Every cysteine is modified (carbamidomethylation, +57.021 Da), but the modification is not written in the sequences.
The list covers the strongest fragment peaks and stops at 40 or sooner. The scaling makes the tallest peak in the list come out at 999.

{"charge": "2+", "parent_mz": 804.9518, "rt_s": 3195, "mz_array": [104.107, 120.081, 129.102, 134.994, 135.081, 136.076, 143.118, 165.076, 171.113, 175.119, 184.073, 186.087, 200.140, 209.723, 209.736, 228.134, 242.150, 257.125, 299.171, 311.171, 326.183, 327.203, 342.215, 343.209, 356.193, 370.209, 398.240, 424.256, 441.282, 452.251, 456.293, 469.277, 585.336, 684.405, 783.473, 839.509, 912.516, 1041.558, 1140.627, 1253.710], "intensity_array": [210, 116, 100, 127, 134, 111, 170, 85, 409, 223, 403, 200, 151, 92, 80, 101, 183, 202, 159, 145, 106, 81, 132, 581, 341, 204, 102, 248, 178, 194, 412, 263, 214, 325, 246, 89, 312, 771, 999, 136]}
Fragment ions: 175.119 -> y1+ +R; 343.209 -> y3+ +PA; 456.293 -> y4+ +I; 585.336 -> y5+ +E; 684.405 -> y6+ +V; 783.473 -> y7+ +V; 912.516 -> y8+ +E; 1041.558 -> y9+ +E; 1140.627 -> y10+ +V; 1253.710 -> y11+ +I; 171.113 -> b2+ +VA; 242.150 -> b3+ +A; 356.193 -> b4+ +N; 469.277 -> b5+ +I; 326.183 -> y3-NH3+; 452.251 -> b5-NH3+; 143.118 -> a2+; 441.282 -> a5+; 186.087 -> AN internal; 200.140 -> NI-CO internal; 228.134 -> NI internal; 257.125 -> AAN internal; 299.171 -> ANI internal; 327.203 -> NIV internal; 370.209 -> AANI internal; 398.240 -> ANIV internal
Proposed peptides:
* VAANIVEEVVEIPAR | 99%
Formula: C71H121N19O23
Monoisotopic mass: 1607.8883 Da
Precursor error: +0.5 ppm
Explained intensity: 78%
Cleavages seen: 12 of 14
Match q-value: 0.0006

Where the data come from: Sampled organism(s): Macrostomum lignano. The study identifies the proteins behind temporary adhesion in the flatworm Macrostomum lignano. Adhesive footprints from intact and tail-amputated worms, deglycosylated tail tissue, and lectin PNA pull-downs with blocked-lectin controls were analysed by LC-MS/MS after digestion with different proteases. Conditions of this sample: strain: DV1. Protease: trypsin. Run on Q Exactive, fragmented with HCD.